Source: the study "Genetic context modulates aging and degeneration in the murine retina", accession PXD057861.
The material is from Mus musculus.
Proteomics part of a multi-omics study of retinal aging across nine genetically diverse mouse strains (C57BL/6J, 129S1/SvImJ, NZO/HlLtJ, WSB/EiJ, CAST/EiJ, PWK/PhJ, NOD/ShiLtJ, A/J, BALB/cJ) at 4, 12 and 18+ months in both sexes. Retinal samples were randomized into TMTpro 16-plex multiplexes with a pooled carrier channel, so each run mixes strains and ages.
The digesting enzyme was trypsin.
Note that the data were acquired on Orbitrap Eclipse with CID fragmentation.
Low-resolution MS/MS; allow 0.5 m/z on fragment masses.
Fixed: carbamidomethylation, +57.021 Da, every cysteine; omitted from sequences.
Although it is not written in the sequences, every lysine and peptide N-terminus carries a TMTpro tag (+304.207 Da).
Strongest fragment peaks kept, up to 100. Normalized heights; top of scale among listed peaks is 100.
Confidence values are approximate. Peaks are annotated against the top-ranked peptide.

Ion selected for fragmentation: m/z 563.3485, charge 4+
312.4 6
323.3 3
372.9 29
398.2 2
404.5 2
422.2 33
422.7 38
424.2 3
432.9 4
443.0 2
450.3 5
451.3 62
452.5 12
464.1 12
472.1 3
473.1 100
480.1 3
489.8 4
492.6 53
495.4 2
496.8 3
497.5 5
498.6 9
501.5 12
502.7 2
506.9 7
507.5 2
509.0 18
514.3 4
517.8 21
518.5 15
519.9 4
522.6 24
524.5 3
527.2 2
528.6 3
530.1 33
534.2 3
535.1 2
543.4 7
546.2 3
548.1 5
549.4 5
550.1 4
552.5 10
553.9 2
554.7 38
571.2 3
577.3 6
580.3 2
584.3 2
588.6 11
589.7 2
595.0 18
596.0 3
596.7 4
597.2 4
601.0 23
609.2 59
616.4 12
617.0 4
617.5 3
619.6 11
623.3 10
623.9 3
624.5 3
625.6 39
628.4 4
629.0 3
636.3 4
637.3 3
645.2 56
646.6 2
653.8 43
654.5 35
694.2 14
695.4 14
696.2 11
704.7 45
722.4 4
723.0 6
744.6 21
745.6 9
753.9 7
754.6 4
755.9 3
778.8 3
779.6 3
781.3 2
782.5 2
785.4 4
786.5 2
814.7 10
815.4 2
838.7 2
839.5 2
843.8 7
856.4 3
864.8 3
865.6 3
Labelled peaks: 451.3 -> y1 | 522.6 -> y2 | 623.3 -> y3 | 517.8 -> y8(2+) | 625.6 -> y11(2+) | 653.8 -> y12(2+) | 704.7 -> y13(2+) | 744.6 -> b5 | 530.1 -> b9(2+) | 609.2 -> b11(2+) | 814.7 -> b16(2+) | 552.5 -> y9-18(2+) | 694.2 -> b13(2+) or y4 | 452.5 -> y1 iso1 | 745.6 -> b5 iso1
Sequence: GLVAVVTGGASGLGLATAK (0.99)
Modifications: only the fixed ones; Calculated mass: 2249.3604 Da; Mass error: +2.0 ppm; Share of listed intensity explained: 35%; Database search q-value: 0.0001; Protein: 3-hydroxyacyl-CoA dehydrogenase type-2 (Hsd17b10, A2AFQ2); Residues: 10-28